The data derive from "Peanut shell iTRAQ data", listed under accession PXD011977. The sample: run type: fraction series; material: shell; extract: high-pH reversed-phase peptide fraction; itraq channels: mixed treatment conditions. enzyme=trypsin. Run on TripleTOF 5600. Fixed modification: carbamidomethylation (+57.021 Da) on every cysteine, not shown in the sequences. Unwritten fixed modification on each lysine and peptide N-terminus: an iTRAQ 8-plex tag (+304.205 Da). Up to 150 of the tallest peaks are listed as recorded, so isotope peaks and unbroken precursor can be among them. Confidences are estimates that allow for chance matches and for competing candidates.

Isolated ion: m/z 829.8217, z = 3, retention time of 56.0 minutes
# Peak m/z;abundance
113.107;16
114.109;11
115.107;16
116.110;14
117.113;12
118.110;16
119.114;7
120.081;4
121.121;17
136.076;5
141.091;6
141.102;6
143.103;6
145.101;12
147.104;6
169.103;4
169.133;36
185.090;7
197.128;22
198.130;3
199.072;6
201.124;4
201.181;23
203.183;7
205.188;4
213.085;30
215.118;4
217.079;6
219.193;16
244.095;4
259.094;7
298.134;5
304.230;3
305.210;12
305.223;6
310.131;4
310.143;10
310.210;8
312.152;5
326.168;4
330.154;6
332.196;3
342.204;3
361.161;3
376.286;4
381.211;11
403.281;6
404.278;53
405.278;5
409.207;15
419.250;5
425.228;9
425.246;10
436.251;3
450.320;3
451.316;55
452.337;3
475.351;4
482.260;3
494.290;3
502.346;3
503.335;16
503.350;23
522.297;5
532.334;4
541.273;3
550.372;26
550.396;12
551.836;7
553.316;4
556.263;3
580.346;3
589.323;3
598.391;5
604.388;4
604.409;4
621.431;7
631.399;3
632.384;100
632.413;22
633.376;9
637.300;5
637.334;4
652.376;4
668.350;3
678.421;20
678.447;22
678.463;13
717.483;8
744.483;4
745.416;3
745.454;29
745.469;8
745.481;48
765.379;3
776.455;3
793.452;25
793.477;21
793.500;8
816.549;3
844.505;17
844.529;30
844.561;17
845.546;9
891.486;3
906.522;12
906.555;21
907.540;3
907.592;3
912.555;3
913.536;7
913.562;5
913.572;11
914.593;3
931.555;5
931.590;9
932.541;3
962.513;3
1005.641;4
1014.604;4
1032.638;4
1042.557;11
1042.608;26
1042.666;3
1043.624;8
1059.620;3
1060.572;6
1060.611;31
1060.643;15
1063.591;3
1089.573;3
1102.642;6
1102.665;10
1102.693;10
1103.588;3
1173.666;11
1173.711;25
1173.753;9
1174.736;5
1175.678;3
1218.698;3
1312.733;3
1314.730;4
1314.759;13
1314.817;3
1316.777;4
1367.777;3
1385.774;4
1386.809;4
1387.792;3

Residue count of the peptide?
The peptide is 18 residues long.

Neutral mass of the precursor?
Take the m/z, subtract 1.00728, multiply what remains by 3, and you get 2486.443 Da.

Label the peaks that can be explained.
[(451.316, "y1 +K"), (550.396, "y2 +V"), (621.431, "y3 +A"), (678.447, "y4 +G"), (793.477, "y5 +D"), (906.555, "y6 +L"), (1005.641, "y7 +V"), (1102.665, "y8 +P"), (551.836, "y8^2"), (1314.759, "y10 +PD"), (1042.608, "y17^2"), (404.278, "b1 +V"), (503.350, "b2 +V"), (632.384, "b3 +E"), (745.481, "b4 +I"), (844.529, "b5 +V"), (931.590, "b6 +S"), (1060.611, "b7 +E"), (1173.711, "b8 +L"), (1385.774, "b10 +PD"), (776.455, "y5-NH3"), (913.562, "b6-H2O"), (1367.777, "b10-H2O"), (376.286, "a1"), (475.351, "a2"), (604.388, "a3"), (717.483, "a4"), (816.549, "a5"), (169.133, "int. PV-CO"), (197.128, "int. PV"), (213.085, "int. PD"), (244.095, "int. DGA"), (310.143, "int. PDP"), (342.204, "int. VEI"), (409.207, "int. PDPV"), (482.260, "int. PVLDG"), (522.297, "int. PDPVL"), (305.210, "tag ion"), (113.107, "reporter ion"), (114.109, "reporter ion"), (115.107, "reporter ion"), (116.110, "reporter ion"), (117.113, "reporter ion"), (118.110, "reporter ion"), (119.114, "reporter ion"), (121.121, "reporter ion"), (198.130, "int. PV+i"), (405.278, "b1+i")]

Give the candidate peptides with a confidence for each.
VVEIVSELPDPVLDGAVK, 0.99

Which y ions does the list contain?
y1, y2, y3, y4, y5, y6, y7, y8, y10 and y17.

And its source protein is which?
Histidinol dehydrogenase, chloroplastic (Ahy_A03g010450, A0A445DMC3), residues 1003 to 1020 (not unique: other genes encoding it, 1).

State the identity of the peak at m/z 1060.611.
The ion at m/z 1060.611 is b7, corresponding to the first 7 residues (VVEIVSE), charge 1+.

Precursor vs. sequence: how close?
theoretical_mz=829.8225; error=-1.0 ppm.